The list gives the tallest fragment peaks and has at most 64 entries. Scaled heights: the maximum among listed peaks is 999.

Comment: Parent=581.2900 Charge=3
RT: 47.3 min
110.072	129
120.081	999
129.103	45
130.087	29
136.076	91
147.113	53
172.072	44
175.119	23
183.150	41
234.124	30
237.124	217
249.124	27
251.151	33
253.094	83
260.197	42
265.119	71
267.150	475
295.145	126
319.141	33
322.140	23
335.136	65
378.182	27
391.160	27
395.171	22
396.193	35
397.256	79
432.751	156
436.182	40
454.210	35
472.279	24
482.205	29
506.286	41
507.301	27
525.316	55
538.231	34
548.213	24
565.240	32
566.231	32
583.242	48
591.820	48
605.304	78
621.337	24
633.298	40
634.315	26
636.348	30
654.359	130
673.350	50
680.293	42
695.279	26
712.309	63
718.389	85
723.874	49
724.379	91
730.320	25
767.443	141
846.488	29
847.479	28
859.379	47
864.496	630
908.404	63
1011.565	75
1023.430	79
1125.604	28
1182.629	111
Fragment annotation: immonium H = 110.072, immonium F = 120.081, y1-H2O+ = 129.103, y1-NH3+ = 130.087, immonium Y = 136.076, y1+ = 147.113, int(GN) = 172.072, int(TY-CO) = 237.124, int(FT) = 249.124, int(HL) = 251.151, y2+ = 260.197, int(TY) = 265.119, a2+ = 267.150, b2+ = 295.145, int(GNF) = 319.141, int(TYG) = 322.140, int(YGN) = 335.136, b3-H2O+ = 378.182, int(EQH) = 395.171, b3+ = 396.193, y3+ = 397.256, y7++ = 432.751, int(TYGN) = 436.182, int(YGNF) = 482.205, y8++ = 506.286, y4-H2O+ = 507.301, y4+ = 525.316, y10++ = 591.820, int(PLEQH) = 605.304, y5-H2O+ = 636.348, y5+ = 654.359, y11++ = 673.350, b6-H2O+ = 712.309, int(PLEQHL) = 718.389, y12++ = 723.874, y12++ M+1 = 724.379, b6+ = 730.320, y6+ = 767.443, y7-H2O+ = 846.488, b7-H2O+ = 859.379, y7+ = 864.496, y8+ = 1011.565, y9+ = 1125.604, y10+ = 1182.629
Best candidate: FFTYGNFPLEQHLK via the M+1 peak
ID confidence: good, 90%
Intensity explained: 86%
Protein: Presequence protease, mitochondrial (PITRM1, Q5JRX3)
Residues: 265-278

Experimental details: This one is from Homo sapiens. Peptides were generated by digestion with trypsin. Fragment ions were generated by HCD.